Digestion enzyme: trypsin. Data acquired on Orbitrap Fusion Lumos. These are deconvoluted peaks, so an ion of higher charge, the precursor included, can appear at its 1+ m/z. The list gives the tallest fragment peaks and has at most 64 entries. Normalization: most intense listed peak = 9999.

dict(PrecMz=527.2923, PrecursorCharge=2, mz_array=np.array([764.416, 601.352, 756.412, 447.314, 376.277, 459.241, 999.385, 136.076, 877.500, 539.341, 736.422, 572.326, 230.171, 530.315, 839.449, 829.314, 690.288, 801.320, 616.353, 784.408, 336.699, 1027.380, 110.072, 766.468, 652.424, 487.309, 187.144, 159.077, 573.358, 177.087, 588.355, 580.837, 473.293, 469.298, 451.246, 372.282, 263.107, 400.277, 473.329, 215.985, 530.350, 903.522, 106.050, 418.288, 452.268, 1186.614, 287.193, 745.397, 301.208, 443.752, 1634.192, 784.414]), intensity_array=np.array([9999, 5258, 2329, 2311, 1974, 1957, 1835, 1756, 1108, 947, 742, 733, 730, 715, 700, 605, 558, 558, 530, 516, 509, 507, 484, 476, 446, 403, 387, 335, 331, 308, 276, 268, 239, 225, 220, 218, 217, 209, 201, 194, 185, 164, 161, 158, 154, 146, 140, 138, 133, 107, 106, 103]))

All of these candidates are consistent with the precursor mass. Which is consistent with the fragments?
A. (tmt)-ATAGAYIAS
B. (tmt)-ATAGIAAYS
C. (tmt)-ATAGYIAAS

A, (tmt)-ATAGAYIAS. b and y ions matched in the spectrum: 8 for A, 4 for B and 6 for C.

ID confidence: 0.99
Interpreted peaks:
- b6, 764.416
- b5, 601.352
- immonium Y, 136.076
- b7, 877.500
- a6, 736.422
- cleaved tag, 230.171
- b4, 530.315
- y2-H2O, 159.077
- a5, 573.358
- y2, 177.087
- b3, 473.293
- y1, 106.050
- b1, 301.208